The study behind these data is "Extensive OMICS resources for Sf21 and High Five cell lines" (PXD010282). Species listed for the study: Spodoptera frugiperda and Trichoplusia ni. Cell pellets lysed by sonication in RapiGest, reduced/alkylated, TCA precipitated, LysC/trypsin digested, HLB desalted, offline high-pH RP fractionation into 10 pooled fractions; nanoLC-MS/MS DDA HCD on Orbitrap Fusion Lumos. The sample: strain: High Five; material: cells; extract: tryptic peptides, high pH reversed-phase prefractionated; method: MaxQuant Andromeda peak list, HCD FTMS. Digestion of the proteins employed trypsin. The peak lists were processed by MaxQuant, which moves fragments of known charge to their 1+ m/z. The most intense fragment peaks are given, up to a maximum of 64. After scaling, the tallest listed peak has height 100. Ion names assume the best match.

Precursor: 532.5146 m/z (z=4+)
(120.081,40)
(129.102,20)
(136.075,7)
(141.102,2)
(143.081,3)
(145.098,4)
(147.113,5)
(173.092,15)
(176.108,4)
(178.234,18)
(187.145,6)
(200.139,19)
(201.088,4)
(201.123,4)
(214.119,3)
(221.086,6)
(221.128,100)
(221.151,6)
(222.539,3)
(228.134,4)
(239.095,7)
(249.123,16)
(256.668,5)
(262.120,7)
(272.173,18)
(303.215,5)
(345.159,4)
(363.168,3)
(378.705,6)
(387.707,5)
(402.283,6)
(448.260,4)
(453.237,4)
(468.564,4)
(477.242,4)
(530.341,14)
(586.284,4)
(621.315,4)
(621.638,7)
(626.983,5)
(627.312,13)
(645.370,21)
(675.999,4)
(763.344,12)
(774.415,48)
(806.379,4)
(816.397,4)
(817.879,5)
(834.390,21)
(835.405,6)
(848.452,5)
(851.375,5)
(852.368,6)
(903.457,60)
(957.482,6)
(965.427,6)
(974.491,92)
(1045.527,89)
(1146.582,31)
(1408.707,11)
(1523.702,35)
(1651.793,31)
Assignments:
m/z 120.081: immonium F
m/z 129.102: y1-H2O
m/z 143.081: int. AA
m/z 145.098: int. TA-CO
m/z 147.113: y1
m/z 173.092: int. TA
m/z 200.139: int. NI-CO
m/z 201.088: int. AE
m/z 221.128: a2
m/z 228.134: int. NI
m/z 249.123: b2
m/z 262.120: int. FN
m/z 303.215: y2
m/z 345.159: b3-H2O
m/z 363.168: b3
m/z 378.705: y6-H2O 2+
m/z 387.707: y6 2+
m/z 402.283: y3
m/z 530.341: y4
m/z 626.983: y16 3+
m/z 645.370: y5
m/z 675.999: y17 3+
m/z 774.415: y6
m/z 816.397: b7-H2O
m/z 817.879: y14-NH3 2+
m/z 834.390: b7
m/z 903.457: y7
m/z 974.491: y8
m/z 1045.527: y9
m/z 1146.582: y10
m/z 1523.702: y13
m/z 1651.793: y14
Ranked matches: {"TFNIKN[+0.9840]DFTAAEEDQVRK": "highly likely"}
Mods: deamidation on N6; Formula: C92H143N25O33; Calculated mass: 2126.0280 Da; Mass error: +0.6 ppm; Backbone bonds with an ion: 16 of 17; Residues whose order the peaks leave open: N6-D7